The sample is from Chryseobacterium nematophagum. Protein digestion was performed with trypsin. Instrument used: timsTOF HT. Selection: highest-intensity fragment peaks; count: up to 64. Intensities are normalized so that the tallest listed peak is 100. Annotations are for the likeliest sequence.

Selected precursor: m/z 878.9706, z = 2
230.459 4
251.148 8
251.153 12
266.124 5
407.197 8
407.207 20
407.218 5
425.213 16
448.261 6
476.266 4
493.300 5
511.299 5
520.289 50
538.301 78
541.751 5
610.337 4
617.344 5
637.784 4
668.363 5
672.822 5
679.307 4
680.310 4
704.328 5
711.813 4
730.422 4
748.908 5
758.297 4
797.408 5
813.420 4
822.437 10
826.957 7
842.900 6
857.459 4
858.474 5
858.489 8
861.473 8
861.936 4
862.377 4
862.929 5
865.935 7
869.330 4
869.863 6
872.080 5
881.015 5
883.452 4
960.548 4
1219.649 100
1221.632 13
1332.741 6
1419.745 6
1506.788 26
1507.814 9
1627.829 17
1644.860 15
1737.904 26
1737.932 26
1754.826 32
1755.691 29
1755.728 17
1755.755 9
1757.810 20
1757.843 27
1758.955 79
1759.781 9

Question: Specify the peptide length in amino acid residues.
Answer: The peptide has 16 residues.

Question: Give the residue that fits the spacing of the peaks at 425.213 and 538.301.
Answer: That is a gap of 113.088, so it matches leucine or isoleucine (L/I) (residue mass 113.084).

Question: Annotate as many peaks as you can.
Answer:
- b2, 251.148
- b4-H2O, 407.207
- b4, 425.213
- b5-H2O, 520.289
- b5, 538.301
- y11++, 610.337
- y6, 617.344
- y7, 730.422
- y15-H2O++, 813.420
- y15++, 822.437
- y8, 858.474
- y11, 1219.649
- y12, 1332.741
- y13, 1419.745
- y14, 1506.788

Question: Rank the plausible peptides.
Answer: IHSSIPYTQLTVNGAR (prob. 0.99)

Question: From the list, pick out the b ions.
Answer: b2, b4 and b5.